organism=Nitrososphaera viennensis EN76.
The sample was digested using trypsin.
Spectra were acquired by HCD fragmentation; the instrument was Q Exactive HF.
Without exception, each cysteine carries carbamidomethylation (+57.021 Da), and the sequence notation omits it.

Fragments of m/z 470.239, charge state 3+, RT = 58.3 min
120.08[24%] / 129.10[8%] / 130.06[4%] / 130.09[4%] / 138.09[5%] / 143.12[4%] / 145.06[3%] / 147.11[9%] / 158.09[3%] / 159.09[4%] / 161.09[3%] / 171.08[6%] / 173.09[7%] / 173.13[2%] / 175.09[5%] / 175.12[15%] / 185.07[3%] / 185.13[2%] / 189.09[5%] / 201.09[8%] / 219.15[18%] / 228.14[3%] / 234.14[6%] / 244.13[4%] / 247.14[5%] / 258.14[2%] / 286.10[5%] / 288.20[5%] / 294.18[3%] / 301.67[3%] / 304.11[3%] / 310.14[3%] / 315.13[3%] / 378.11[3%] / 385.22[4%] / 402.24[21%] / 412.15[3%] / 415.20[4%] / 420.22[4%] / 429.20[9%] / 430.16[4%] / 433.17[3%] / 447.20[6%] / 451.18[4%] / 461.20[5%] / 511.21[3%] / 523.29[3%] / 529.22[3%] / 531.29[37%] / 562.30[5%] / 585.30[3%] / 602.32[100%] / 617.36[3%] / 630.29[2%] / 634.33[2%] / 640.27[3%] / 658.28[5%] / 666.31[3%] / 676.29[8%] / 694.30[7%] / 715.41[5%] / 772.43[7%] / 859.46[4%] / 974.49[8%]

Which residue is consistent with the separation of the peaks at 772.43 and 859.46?
Measured gap 87.03 versus residue mass 87.03: a match to serine (S).

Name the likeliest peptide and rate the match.
1. VFSTDSGIAENLR, very strong, 99%

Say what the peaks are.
{"120.08": "Imm-F", "145.06": "internal SG", "158.09": "y1-NH3", "161.09": "internal ST-CO", "171.08": "internal ST-H2O", "173.09": "internal AE-CO", "175.12": "y1", "185.13": "internal IA", "189.09": "internal ST", "201.09": "internal AE", "219.15": "a2", "228.14": "internal NL", "247.14": "b2", "258.14": "internal SGI", "286.10": "internal STD-H2O", "288.20": "y2", "301.67": "y5++", "304.11": "internal STD", "315.13": "internal AEN", "385.22": "y3-NH3", "402.24": "y3", "451.18": "internal FSTD", "531.29": "y4", "585.30": "y5-NH3", "602.32": "y5", "666.31": "a7", "676.29": "b7-H2O", "694.30": "b7", "715.41": "y6", "772.43": "y7", "859.46": "y8", "974.49": "y9"}

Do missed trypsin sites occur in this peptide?
Missed sites: 0.

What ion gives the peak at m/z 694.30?
m/z 694.30 is due to b7, that is, the first 7 residues (VFSTDSG), charge 1+.

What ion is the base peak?
Ion y5 is the peak at m/z 602.32: the last 5 residues (AENLR), charge 1+.